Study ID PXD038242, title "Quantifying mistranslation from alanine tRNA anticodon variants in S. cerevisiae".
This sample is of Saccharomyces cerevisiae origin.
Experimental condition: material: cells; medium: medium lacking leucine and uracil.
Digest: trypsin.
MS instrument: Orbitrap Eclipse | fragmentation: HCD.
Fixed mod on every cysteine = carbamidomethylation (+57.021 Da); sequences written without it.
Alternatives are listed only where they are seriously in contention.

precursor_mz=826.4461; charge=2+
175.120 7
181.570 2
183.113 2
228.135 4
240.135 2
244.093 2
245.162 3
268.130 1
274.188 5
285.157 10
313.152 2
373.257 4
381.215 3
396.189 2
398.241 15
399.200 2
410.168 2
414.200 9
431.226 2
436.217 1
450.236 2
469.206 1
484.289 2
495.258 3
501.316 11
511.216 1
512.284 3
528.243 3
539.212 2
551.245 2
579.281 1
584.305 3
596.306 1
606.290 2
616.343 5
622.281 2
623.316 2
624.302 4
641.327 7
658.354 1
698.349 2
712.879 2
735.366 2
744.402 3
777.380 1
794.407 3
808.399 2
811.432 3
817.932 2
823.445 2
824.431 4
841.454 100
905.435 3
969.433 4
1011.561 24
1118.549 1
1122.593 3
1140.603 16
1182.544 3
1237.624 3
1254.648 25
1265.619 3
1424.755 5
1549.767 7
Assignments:
175.120,y_1
274.188,y_2
373.257,y_3
501.316,y_4
616.343,y_5
744.402,y_6
841.454,y_7
1011.561,y_8
1140.603,y_9
1254.648,y_10
1424.755,y_11
712.879,y_11++
228.135,b_2
398.241,b_3
512.284,b_4
641.327,b_5
811.432,b_6
484.289,y_4-NH3
823.445,y_7-H2O
824.431,y_7-NH3
1122.593,y_9-H2O
1237.624,y_10-NH3
381.215,b_3-NH3
495.258,b_4-NH3
623.316,b_5-H2O
624.302,b_5-NH3
794.407,b_6-NH3
817.932,parent-NH3++
244.093,internal NE
285.157,internal NK[Acetyl]
396.189,internal K[Acetyl]NE-H2O
399.200,internal NK[Acetyl]N
414.200,internal K[Acetyl]NE
469.206,internal PQDQ
528.243,internal NK[Acetyl]NE
584.305,internal K[Acetyl]NEK[Acetyl]
Peptide candidates:
#1 LNK[Acetyl]NEK[Acetyl]PQDQVVR	high, 90%
PTMs: acetylation on K3 and acetylation on K6; Chemical formula: C70H118N22O24; Explained intensity: 84%; Source protein: Protein TMA108 (TMA108, P40462); Protein positions: 839-851; Taxon: Saccharomyces cerevisiae; Order not shown by the fragments: L1-N2